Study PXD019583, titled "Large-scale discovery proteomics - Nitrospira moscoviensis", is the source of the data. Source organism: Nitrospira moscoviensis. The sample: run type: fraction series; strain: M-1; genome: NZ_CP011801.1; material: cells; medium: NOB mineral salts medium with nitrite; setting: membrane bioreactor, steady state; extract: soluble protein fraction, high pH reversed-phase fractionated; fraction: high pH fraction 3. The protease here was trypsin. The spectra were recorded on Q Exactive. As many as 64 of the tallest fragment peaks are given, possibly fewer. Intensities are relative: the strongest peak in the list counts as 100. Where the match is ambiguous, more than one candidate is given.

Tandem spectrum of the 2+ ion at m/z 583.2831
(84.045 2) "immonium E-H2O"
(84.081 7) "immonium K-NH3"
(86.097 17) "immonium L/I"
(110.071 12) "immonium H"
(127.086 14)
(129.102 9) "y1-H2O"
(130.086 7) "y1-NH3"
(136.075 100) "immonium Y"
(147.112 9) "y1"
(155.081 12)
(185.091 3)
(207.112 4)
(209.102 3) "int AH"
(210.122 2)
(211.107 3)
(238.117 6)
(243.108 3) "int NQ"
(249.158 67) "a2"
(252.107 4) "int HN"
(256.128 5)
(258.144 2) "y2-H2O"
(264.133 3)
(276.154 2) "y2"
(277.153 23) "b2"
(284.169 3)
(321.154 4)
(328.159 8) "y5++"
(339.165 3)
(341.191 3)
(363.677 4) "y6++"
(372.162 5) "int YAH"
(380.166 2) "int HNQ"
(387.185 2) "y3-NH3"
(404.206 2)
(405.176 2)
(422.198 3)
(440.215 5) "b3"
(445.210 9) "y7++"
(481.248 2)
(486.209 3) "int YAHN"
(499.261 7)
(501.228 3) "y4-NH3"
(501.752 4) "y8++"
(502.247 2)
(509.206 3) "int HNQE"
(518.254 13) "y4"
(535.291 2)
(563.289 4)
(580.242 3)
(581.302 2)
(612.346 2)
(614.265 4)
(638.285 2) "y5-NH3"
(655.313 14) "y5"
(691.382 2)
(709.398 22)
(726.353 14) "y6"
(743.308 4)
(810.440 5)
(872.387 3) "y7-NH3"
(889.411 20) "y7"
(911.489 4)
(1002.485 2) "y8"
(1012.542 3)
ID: YLYAHNQEK (confidence 99%)
Modifications: none
Explained intensity: 73%
Cleavages seen: 7 of 8
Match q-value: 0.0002
Protein: NADH-quinone oxidoreductase subunit I (nuoI, A0A0K2G7L4)
Measured neutral mass: 1164.552 Da
Likely interfering peptide: GPTTTPIGTGHK (2+, m/z 583.81): 155.081 b2, 256.128 b3, 284.169 y2, 341.191 y3, 499.261 y5, 612.346 y6, 709.398 y7, 810.440 y8, 911.489 y9, 1012.542 y10